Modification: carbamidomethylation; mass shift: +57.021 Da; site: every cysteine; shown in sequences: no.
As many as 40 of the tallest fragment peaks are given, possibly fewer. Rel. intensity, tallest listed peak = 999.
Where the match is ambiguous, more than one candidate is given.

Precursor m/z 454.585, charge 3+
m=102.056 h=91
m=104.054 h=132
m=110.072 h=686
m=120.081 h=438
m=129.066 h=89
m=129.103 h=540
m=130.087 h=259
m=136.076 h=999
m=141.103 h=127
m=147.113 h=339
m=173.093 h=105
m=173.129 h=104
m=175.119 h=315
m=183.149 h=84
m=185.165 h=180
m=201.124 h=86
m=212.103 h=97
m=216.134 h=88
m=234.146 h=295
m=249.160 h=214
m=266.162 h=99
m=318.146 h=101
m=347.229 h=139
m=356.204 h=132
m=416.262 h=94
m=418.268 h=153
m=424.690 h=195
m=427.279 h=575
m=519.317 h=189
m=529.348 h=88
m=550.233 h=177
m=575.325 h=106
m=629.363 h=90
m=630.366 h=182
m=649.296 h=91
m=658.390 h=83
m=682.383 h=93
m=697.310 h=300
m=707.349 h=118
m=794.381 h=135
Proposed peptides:
  HKLTEAYTALSK (prob. 99%)
Mods: none | Share of listed intensity explained: 50% | Cleavages seen: 7 of 11 | Species: Neurospora crassa | Measured neutral mass: 1360.733 Da | Residues whose order the peaks leave open: H1-K2, L3-A6
Matched peaks: 102.056 is imm. E; 110.072 is imm. H; 129.103 is y1-18; 130.087 is y1-17; 136.076 is imm. Y; 147.113 is y1; 173.093 is internal TA; 201.124 is y4-17^2; 216.134 is y2-18; 234.146 is y2; 266.162 is b2; 347.229 is y3; 418.268 is y4; 519.317 is y5; 682.383 is y6

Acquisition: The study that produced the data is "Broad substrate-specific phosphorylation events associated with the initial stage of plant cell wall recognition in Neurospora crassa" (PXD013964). Derived from Neurospora crassa. Recorded for this sample: strain: FGSC 2489; genotype: wild type; medium: Vogel's salts, pre-grown on 2% sucrose; treatment: cellobiose; dose: 0.5%; time: 2 minute. Cleaved with trypsin. Spectrometer: Q Exactive.